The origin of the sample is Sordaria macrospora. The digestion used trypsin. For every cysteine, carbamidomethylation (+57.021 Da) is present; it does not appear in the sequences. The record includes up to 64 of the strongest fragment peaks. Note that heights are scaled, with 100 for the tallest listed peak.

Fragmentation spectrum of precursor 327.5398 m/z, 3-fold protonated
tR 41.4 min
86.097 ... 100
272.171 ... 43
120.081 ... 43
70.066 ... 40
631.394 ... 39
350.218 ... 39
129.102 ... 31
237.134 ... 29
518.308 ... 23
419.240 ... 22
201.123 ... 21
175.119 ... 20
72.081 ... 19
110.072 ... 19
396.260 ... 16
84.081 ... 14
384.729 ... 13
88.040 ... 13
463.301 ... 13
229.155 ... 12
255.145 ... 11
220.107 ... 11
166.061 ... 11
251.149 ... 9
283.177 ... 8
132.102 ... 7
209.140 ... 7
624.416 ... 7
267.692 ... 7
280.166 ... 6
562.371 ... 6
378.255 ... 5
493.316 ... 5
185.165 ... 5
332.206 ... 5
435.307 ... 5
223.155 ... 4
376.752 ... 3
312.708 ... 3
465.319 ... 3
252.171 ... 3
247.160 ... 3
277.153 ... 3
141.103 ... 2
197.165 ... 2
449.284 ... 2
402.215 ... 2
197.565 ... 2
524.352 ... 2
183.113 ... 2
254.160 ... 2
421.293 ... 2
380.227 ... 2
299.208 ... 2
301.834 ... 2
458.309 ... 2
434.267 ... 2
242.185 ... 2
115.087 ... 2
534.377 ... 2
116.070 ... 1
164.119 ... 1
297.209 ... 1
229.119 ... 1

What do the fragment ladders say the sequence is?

The precursor ion at m/z 327.5398 carries charge 3+, so its neutral mass is 979.598 Da.

Starting from water plus a proton (19.018), the y series reads from the C-terminus:
y1 175.119: +156.101 = R
y2 272.171: +97.052 = P
y3 419.240: +147.069 = F
y4 518.308: +99.068 = V
y5 631.394: +113.086 = L/I
From the last y ion up to MH+: 349.21 = residues not identified by this step

Stepping through the b ions from the N-terminus, beginning from a proton (1.007):
b? 350.218: +349.211 = residues not identified by this step
b? 463.301: +113.083 = L/I
b? 562.371: +99.070 = V
Subtracting water and the last b ion from MH+: 400.22 = residues not identified by this step

What the steps support is (349.211 Da)LVFPR; they leave the rest open. Each L may be isoleucine.

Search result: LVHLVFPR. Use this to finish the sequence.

349.211 Da is LVH, whose residues add up to 349.211.
Its calculated mass is 979.597 Da, and the precursor gives 979.598.

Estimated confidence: 99%
Assigned peaks: 86.097 = Imm-L/I | 272.171 = y2 | 120.081 = Imm-F | 70.066 = Imm-P | 631.394 = y5 | 350.218 = b3 | 237.134 = internal VH | 518.308 = y4 | 419.240 = y3 | 175.119 = y1 | 72.081 = Imm-V | 110.072 = Imm-H | 384.729 = y6++ | 463.301 = b4 | 255.145 = y2-NH3 | 251.149 = internal HL | 209.140 = internal VH-CO | 562.371 = b5 | 185.165 = a2 | 332.206 = b3-H2O | 435.307 = a4 | 223.155 = internal HL-CO | 449.284 = internal VHLV | 402.215 = y3-NH3 | 254.160 = y2-H2O | 434.267 = y7++ | 534.377 = a5